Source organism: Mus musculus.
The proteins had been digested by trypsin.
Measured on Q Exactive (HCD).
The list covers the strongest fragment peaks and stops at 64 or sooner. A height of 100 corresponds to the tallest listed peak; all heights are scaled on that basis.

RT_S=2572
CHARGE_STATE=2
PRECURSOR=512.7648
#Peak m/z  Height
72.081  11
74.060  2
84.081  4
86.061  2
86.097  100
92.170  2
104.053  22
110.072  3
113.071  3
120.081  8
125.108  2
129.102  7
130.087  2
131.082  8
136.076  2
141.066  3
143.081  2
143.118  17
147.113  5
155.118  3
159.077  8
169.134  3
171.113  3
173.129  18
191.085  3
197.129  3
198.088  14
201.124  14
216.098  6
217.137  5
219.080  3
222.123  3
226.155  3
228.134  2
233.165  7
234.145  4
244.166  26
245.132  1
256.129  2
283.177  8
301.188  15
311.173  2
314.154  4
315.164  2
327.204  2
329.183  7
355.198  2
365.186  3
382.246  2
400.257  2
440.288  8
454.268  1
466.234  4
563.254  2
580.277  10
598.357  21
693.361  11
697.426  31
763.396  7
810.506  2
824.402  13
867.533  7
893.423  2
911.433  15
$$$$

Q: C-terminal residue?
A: Residue: lysine (K).

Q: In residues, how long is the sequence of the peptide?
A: 9 residues.

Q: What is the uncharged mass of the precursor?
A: Applying (m/z − 1.00728) × 2 yields 1023.515 Da.

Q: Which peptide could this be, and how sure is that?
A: LSMINTMSK (confidence 99%)

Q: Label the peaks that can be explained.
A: y(1)+ +K at 147.113, y(2)+ +S at 234.145, y(3)+ +M at 365.186, y(4)+ +T at 466.234, y(5)+ +N at 580.277, y(6)+ +I at 693.361, y(7)+ +M at 824.402, y(8)+ +S at 911.433, b(2)+ +LS at 201.124, y(1)-H2O+ at 129.102, y(1)-NH3+ at 130.087, y(5)-NH3+ at 563.254, y(8)-H2O+ at 893.423, b(3)-H2O+ at 314.154, a(2)+ at 173.129, int. SM-CO at 191.085, int. MI-CO at 217.137, int. SM at 219.080, int. IN at 228.134, int. MI at 245.132, immonium T at 74.060, immonium K-NH3 at 84.081, immonium L/I at 86.097, immonium M at 104.053
Probable second peptide in the scan: GTGIVSAPVPK, charge 2, m/z 513.31; its peaks: b(2)+ at 159.077, b(3)+ at 216.098, y(2)+ at 244.166, b(4)+ at 329.183, y(4)+ at 440.288, y(6)+ at 598.357, y(7)+ at 697.426, y(8)+ at 810.506, y(9)+ at 867.533